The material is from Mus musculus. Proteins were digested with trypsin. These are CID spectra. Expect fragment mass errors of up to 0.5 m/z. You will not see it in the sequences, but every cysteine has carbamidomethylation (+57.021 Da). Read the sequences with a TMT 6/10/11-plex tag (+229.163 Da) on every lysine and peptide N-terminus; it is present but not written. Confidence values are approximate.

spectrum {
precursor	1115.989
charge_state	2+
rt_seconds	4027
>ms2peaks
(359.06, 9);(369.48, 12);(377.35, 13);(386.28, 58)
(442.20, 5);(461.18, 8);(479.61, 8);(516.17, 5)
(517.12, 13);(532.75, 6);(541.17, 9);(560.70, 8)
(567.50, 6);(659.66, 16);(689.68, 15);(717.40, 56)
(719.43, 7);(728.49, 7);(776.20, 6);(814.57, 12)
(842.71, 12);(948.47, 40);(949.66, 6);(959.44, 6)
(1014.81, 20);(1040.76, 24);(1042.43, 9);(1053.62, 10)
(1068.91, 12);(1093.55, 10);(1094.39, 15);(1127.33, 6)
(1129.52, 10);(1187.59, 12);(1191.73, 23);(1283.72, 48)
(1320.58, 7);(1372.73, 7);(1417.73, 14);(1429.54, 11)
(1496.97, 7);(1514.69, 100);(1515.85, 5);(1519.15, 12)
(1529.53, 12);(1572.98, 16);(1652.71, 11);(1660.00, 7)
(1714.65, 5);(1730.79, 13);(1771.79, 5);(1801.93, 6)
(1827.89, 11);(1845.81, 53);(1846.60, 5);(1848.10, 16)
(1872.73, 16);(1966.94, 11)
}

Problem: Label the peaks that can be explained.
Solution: 386.28 = y4; 659.66 = y7; 948.47 = y9; 1191.73 = y12; 1320.58 = y13; 1417.73 = y14; 1514.69 = y15; 1714.65 = y17; 1771.79 = y18; 1872.73 = y19; 359.06 = b1; 517.12 = b3; 717.40 = b5; 814.57 = b6; 1040.76 = b8; 1283.72 = b11; 1572.98 = b13; 1730.79 = b15; 1845.81 = b16; 442.20 = b2-H2O; 1093.55 = b9-H2O; 1827.89 = b16-H2O; 949.66 = y9 isotope; 1515.85 = y15 isotope

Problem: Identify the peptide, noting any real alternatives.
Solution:
1. ETGAEPPEAGDCEASDGPGR 98%

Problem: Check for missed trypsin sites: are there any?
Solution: None present.

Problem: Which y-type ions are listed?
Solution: y4, y7, y9, y12, y13, y14, y15, y17, y18 and y19.

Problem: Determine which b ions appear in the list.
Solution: b1, b3, b5, b6, b8, b11, b13, b15 and b16.